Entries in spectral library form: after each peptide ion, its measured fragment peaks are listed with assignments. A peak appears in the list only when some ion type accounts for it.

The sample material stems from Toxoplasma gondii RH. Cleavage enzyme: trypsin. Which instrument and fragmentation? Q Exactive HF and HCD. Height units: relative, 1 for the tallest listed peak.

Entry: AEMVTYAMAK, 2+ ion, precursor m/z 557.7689
- 84.045 (0.09) [imm E-H2O]
- 84.081 (0.12) [imm K-NH3]
- 102.056 (0.32) [imm E]
- 104.053 (0.53) [imm M]
- 129.103 (0.18) [y1-H2O]
- 130.087 (0.07) [y1-NH3]
- 136.076 (0.18) [imm Y]
- 147.113 (0.15) [y1]
- 173.092 (0.82) [a2]
- 201.087 (1.00) [b2]
- 201.123 (0.11) [y2-NH3]
- 203.121 (0.28) [internal MV-CO]
- 218.150 (0.20) [y2]
- 231.118 (0.08) [internal MV]
- 235.108 (0.06) [internal YA]
- 237.123 (0.05) [internal TY-CO]
- 265.119 (0.09) [internal TY]
- 332.127 (0.13) [b3]
- 336.156 (0.25) [internal TYA]
- 349.191 (0.22) [y3]
- 420.229 (0.20) [y4]
- 435.224 (0.06) [internal VTYA]
- 467.196 (0.08) [internal TYAM]
- 566.265 (0.06) [y5-NH3]
- 583.292 (0.16) [y5]
- 684.340 (0.45) [y6]
- 783.408 (0.23) [y7]
- 914.452 (0.18) [y8]
Est. probability: 99%

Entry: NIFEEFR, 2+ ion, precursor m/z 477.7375
- 84.045 (0.03) [imm E-H2O]
- 86.097 (0.74) [imm L/I]
- 87.056 (0.05) [a1]
- 112.087 (0.05) [imm R-NH3]
- 120.081 (0.24) [imm F]
- 158.093 (0.07) [y1-NH3]
- 175.120 (0.18) [y1]
- 200.140 (1.00) [a2]
- 228.135 (0.10) [b2]
- 249.124 (0.07) [internal FE-CO]
- 277.120 (0.07) [internal FE]
- 305.160 (0.11) [y2-NH3]
- 322.187 (0.21) [y2]
- 406.160 (0.05) [internal FEE]
- 451.230 (0.12) [y3]
- 580.272 (0.17) [y4]
- 727.340 (0.59) [y5]
Est. probability: 99%

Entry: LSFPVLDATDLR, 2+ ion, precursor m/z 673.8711
- 120.081 (1.00) [imm F]
- 169.134 (0.32) [internal PV-CO]
- 173.127 (0.09) [a2]
- 175.119 (0.20) [y1]
- 197.129 (0.27) [internal PV]
- 201.125 (0.19) [b2]
- 288.203 (0.46) [y2]
- 500.278 (0.21) [y9^2]
- 575.317 (0.19) [y5]
- 690.343 (0.28) [y6]
- 803.424 (0.40) [y7]
- 902.494 (0.18) [y8]
- 999.542 (0.56) [y9]
Est. probability: 99%

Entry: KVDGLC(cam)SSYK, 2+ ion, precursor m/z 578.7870
- 84.082 (0.97) [imm K-NH3]
- 86.097 (0.11) [imm L/I]
- 101.108 (0.08) [a1]
- 129.103 (1.00) [y1-H2O]
- 130.087 (0.08) [y1-NH3]
- 133.044 (0.06) [imm C(cam)]
- 136.076 (0.25) [imm Y]
- 147.113 (0.16) [y1]
- 210.161 (0.03) [b2-H2O]
- 211.145 (0.03) [b2-NH3]
- 228.171 (0.04) [b2]
- 286.140 (0.04) [internal DGL]
- 292.167 (0.03) [y2-H2O]
- 310.176 (0.08) [y2]
- 335.101 (0.03) [internal C(cam)SS]
- 343.197 (0.04) [b3]
- 397.209 (0.07) [y3]
- 484.241 (0.07) [y4]
- 513.305 (0.03) [b5]
- 569.783 (0.03) [p-H2O^2]
- 570.279 (0.05) [p-NH3^2]
- 644.270 (0.07) [y5]
- 814.378 (0.10) [y7]
- 929.408 (0.36) [y8]
- 1010.465 (0.03) [b9]
- 1028.475 (0.18) [y9]
Est. probability: 99%